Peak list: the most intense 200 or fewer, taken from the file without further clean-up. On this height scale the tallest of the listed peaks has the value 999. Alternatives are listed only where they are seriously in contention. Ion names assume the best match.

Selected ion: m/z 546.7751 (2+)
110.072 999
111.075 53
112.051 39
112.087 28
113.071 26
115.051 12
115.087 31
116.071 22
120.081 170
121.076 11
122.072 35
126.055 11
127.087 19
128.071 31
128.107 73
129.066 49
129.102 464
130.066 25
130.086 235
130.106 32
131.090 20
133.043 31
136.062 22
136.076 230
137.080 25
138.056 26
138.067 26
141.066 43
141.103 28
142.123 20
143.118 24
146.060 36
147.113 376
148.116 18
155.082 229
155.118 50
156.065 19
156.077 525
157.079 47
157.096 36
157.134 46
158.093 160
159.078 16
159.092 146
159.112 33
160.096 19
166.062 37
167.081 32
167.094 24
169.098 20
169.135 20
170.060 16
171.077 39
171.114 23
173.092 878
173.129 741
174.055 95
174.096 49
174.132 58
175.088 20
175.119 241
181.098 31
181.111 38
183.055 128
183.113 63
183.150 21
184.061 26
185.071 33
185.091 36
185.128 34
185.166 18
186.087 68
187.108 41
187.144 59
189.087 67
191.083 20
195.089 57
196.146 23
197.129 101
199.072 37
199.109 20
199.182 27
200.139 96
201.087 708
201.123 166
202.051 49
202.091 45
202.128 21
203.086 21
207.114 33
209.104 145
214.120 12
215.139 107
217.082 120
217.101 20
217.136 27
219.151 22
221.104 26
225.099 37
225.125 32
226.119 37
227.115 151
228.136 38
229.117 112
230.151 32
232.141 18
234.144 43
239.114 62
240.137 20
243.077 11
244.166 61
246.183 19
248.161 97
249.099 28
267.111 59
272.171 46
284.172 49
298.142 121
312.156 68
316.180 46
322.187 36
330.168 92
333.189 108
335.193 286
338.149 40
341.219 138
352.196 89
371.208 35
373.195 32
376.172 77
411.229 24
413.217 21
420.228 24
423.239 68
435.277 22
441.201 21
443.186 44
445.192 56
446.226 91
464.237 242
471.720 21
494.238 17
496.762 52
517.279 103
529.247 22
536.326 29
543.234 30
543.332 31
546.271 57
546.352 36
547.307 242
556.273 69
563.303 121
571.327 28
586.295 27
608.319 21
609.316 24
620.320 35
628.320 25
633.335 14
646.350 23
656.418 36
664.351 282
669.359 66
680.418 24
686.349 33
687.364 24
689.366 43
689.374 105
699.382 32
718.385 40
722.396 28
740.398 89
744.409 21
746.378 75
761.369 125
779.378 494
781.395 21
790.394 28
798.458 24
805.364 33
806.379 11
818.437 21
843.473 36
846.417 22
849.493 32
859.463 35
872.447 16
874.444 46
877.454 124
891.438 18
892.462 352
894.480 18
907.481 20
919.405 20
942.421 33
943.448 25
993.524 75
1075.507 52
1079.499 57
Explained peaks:
y1-H2O	129.102
y1-NH3	130.086
y1-H2O isotope	130.106
y1-NH3 isotope	131.090
y1	147.113
y1 isotope	148.116
a2	173.092
a2 isotope	174.096
b2	201.087
b2 isotope	202.091
y2-H2O	230.151
y2	248.161
IDT-H2O internal	312.156
IDT internal	330.168
y3	335.193
DTVE internal	445.192
y4-H2O	446.226
y4	464.237
y5	563.303
y6	664.351
y7-H2O	761.369
y7	779.378
y8-H2O	874.444
y8	892.462
Peptide candidates:
1. AEIDTVESTK | very strong, 99%
Formula: C45H77N11O20; Calculated monoisotopic mass: 1091.5346 Da; Precursor mass error: +0.9 ppm; Explained intensity: 33%; Bond coverage: 8 of 9; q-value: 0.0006; Neutral mass: 1091.536 Da

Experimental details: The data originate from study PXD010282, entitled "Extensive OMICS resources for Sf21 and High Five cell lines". Species listed for the study: Spodoptera frugiperda and Trichoplusia ni. The proteins were cleaved with trypsin. Multiply charged fragments may be listed at their singly charged m/z, since the data were charge-deconvoluted.